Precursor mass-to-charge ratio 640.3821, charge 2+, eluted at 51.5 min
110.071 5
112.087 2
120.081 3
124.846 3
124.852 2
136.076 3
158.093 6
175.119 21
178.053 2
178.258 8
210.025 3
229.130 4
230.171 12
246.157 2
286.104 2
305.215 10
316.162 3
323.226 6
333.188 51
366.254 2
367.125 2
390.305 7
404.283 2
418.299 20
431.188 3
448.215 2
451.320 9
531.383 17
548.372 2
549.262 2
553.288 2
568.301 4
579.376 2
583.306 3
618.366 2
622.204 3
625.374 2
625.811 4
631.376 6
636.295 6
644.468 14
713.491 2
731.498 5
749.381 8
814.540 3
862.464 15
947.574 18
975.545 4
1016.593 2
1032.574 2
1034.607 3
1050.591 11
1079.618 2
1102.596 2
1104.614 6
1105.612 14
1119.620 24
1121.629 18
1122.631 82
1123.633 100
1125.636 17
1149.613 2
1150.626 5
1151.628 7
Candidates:
* [+304.2071]-LLLSTDSAR: confident
Modifications: a TMTpro tag on the N-terminus | Formula: C49[13C]7H99N13[15N]2O18 | Calculated monoisotopic mass: 1278.7468 Da | Precursor mass error: +2.2 ppm | Matched intensity: 38% | Cleavages seen: 8 of 8 | Taxon: Mus musculus | Residues whose order the peaks leave open: none
Fragment annotation:
112.09  imm. R-NH3
158.09  y1-NH3+
175.12  y1+
229.13  y2-NH3+
246.16  y2+
305.22  cleaved tag
316.16  y3-NH3+
333.19  y3+
390.31  a1+
418.30  b1+
431.19  y4-NH3+
448.22  y4+
531.38  b2+
549.26  y5+
631.38  precursor-H2O++
636.30  y6+
644.47  b3+
713.49  b4-H2O+
731.50  b4+
749.38  y7+
814.54  b5-H2O+
862.46  y8+
947.57  b6+
1016.59  b7-H2O+
1034.61  b7+

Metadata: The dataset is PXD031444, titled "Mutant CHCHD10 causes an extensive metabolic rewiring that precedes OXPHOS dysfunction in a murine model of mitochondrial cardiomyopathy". In terms of species, the sample is from Mus musculus. Sample details: material: heart. The protease used was trypsin. Fragmentation by HCD; spectra measured on Orbitrap Fusion Lumos.